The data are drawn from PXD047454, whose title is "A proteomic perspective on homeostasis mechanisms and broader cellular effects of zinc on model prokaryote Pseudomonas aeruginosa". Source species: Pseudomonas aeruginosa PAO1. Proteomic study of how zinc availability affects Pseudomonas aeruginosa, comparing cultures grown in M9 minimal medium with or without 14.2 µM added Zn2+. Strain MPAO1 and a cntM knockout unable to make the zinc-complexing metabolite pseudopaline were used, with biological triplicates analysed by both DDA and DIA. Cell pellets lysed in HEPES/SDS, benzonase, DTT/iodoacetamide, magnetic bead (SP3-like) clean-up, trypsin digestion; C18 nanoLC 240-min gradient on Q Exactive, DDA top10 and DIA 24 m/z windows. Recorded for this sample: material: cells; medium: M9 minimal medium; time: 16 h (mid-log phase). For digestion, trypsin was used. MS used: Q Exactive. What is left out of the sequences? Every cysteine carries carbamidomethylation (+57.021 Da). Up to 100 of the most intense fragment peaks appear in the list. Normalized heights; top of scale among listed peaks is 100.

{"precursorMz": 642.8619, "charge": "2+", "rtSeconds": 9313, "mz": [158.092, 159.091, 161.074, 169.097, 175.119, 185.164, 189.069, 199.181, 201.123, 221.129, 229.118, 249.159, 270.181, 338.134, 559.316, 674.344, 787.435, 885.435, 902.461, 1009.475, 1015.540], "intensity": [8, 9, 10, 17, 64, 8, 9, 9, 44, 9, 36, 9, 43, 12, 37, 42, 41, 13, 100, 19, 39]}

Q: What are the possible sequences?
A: VGLLDIDAEALR (near certain)

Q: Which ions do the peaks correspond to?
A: 902.46 -> y8, 175.12 -> y1, 201.12 -> internal-LD-CO, 270.18 -> b3, 674.34 -> y6, 787.44 -> y7, 1015.54 -> y9, 559.32 -> y5, 229.12 -> internal-LD, 885.44 -> y8-NH3, 158.09 -> y1-NH3

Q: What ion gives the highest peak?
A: You are looking at y8 at m/z 902.461, which corresponds to the last 8 residues (DIDAEALR), charge 1+.